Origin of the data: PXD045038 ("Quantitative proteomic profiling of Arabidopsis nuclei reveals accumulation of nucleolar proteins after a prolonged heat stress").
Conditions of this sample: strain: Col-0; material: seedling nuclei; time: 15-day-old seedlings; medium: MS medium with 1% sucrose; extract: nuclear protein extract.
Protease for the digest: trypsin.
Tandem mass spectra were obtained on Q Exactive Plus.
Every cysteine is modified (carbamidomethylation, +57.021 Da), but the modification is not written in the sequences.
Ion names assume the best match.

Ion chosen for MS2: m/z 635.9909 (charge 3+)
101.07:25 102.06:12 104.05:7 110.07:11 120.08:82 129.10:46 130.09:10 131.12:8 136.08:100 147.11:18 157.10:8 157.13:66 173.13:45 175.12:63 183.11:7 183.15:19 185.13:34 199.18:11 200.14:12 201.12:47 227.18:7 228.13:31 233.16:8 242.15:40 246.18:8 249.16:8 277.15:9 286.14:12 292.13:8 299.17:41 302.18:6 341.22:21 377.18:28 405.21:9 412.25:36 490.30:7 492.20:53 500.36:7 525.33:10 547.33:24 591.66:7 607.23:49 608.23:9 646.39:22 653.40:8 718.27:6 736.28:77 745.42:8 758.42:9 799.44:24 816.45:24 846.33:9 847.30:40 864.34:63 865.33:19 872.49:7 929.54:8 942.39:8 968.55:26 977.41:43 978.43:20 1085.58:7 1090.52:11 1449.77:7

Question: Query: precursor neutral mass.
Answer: Result 1904.951 Da; calc: (m/z − 1.00728) × 3.

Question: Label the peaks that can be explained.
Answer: 175.12 = y_1 +R | 377.18 = y_3 +SD | 492.20 = y_4 +D | 607.23 = y_5 +D | 736.28 = y_6 +E | 864.34 = y_7 +Q | 977.41 = y_8 +L | 1090.52 = y_9 +L | 185.13 = b_2 +AL | 299.17 = b_3 +N | 412.25 = b_4 +L | 525.33 = b_5 +L | 653.40 = b_6 +Q | 816.45 = b_7 +Y | 929.54 = b_8 +L | 718.27 = y_6-H2O | 846.33 = y_7-H2O | 847.30 = y_7-NH3 | 799.44 = b_7-NH3 | 157.13 = a_2 | 199.18 = int LL-CO | 200.14 = int LN-CO | 227.18 = int LL | 228.13 = int LN | 242.15 = int LQ | 249.16 = int YL-CO | 277.15 = int YL | 292.13 = int QY | 341.22 = int LNL | 405.21 = int LQY | 101.07 = immonium Q | 102.06 = immonium E | 136.08 = immonium Y

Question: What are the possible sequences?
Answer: ALNLLQYLLQEDDSDR - 0.99

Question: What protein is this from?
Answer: F3L24.22 protein (F3L24.22, Q9SR28), residues 228 to 243 (shared; other genes: 3).

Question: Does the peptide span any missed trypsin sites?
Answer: Missed cleavages: none.